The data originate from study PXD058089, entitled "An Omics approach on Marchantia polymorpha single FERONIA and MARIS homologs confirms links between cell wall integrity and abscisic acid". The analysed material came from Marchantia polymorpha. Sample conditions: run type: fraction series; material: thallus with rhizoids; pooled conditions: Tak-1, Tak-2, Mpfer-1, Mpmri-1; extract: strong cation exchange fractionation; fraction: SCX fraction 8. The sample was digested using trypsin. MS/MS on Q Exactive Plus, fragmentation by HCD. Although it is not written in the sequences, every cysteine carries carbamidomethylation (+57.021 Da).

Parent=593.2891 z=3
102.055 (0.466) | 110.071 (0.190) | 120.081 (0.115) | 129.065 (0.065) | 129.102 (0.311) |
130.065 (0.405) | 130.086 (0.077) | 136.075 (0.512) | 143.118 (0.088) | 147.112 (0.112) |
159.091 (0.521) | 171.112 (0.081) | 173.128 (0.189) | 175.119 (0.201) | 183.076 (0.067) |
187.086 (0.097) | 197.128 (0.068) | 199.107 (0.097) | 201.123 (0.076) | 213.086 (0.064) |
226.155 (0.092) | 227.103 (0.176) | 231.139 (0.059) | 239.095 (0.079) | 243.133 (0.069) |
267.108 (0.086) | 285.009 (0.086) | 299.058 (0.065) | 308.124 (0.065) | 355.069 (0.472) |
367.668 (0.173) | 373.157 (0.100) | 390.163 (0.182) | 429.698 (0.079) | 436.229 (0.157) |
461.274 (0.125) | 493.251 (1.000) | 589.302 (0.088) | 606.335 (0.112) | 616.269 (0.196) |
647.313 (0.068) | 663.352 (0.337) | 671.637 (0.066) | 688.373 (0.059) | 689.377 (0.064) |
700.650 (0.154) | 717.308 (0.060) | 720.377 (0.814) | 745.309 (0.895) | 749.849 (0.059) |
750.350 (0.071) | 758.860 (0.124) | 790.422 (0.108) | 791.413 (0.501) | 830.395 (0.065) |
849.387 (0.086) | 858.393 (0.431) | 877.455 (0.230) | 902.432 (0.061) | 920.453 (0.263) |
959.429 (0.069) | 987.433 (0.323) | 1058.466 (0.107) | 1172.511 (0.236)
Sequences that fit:
#1 DRTNEEIEAGGLGGGFR, probability 0.99
Modified residues: none
Theoretical neutral mass: 1776.8391 Da
Precursor mass error: +3.6 ppm
Explained intensity: 54%
Backbone bonds with an ion: 10 of 16
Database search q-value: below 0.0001
Protein match: Uncharacterized protein (AXG93_517s1380, A0A176VJN6)
Species: Marchantia polymorpha
Order not fixed by the main ion series: D1-E5, G14-F16
Labelled peaks: 102.055 immonium E; 120.081 immonium F; 129.065 internal AG; 143.118 internal GL-CO; 171.112 internal GL; 175.119 y1; 243.133 internal EI; 373.157 b6++; 429.698 b7++; 436.229 y4; 493.251 y5; 589.302 y6-NH3; 606.335 y6; 616.269 b5; 663.352 y7; 720.377 y8; 745.309 b6; 791.413 y9; 830.395 a7; 858.393 b7; 920.453 y10; 987.433 b8; 1058.466 b9; 1172.511 b11